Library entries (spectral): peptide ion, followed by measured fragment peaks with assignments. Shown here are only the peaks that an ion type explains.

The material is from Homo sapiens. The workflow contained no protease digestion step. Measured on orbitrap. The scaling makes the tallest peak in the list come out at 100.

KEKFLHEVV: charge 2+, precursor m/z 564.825
84.044 6 Imm-E-H2O
84.082 80 Imm-K-NH3
86.097 24 Imm-L/I
102.056 6 Imm-E
110.072 27 Imm-H
118.087 14 y1
120.081 12 Imm-F
201.123 8 int. EV-CO
217.155 12 y2
229.119 7 int. EV
240.135 17 b2-H2O
258.145 7 b2
267.109 10 int. HE
366.177 5 int. HEV
483.258 13 y4
515.297 10 b4-H2O
555.820 6 parent-H2O++
556.317 10 parent-NH3++
766.432 12 b6-NH3
783.453 29 b6
871.510 17 y7
884.501 26 a7
895.472 41 b7-NH3
912.492 100 b7
983.569 49 a8
994.543 24 b8-NH3
1000.539 13 y8
1011.565 86 b8
Chance of being right: 0.99

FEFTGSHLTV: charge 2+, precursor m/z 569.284
86.097 17 Imm-L/I
102.056 5 Imm-E
110.072 5 Imm-H
118.087 4 y1
120.081 100 Imm-F
219.134 5 y2
249.124 77 a2
251.150 4 int. HL
277.119 46 b2
282.120 6 int. GSH
383.168 4 int. TGSH
395.206 6 int. GSHL
469.277 6 y4
613.335 9 y6
696.367 4 y7-H2O
714.380 15 y7
843.444 12 y8-H2O
861.453 29 y8
972.475 4 y9-H2O
990.497 3 y9
Chance of being right: 0.99

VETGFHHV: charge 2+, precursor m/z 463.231
72.082 100 Imm-V
74.061 5 Imm-T
102.056 10 Imm-E
110.072 28 Imm-H
201.124 67 a2
229.119 38 b2
255.146 27 y2
275.125 5 int. HH
392.204 15 y3
443.203 14 int. TGFH
596.297 13 y5
697.344 60 y6
790.364 17 b7-H2O
808.375 30 b7
826.386 13 y7
Chance of being right: 0.99